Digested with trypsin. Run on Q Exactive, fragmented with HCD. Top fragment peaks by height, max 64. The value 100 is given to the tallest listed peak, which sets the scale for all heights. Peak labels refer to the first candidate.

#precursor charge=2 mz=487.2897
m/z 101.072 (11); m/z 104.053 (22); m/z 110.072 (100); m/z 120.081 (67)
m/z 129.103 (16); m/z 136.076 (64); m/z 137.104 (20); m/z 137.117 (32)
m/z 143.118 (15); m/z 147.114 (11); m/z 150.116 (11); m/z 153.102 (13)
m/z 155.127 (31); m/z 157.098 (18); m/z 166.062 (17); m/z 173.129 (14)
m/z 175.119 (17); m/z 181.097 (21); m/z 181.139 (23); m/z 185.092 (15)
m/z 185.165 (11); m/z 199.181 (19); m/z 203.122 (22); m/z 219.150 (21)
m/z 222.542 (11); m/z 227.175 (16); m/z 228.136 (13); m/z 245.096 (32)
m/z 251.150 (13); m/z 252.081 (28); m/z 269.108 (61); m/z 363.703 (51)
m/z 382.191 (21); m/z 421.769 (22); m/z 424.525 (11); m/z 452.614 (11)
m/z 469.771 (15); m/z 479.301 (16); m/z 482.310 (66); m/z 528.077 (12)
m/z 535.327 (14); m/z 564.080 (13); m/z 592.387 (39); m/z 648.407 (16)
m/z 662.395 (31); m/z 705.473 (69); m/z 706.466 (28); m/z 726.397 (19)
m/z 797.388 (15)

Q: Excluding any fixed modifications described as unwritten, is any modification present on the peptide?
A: Yes, modified as follows: a heavy SILAC label on R8.

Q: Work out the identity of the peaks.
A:
  101.072 imm Q
  104.053 imm M
  110.072 imm H
  181.139 y1
  269.108 b2
  382.191 b3
  421.769 y7(2+)
  479.301 y4
  592.387 y5
  705.473 y6

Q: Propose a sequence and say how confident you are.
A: MHLLGQLR(+6.02) (almost certain)

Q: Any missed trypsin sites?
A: No site was missed.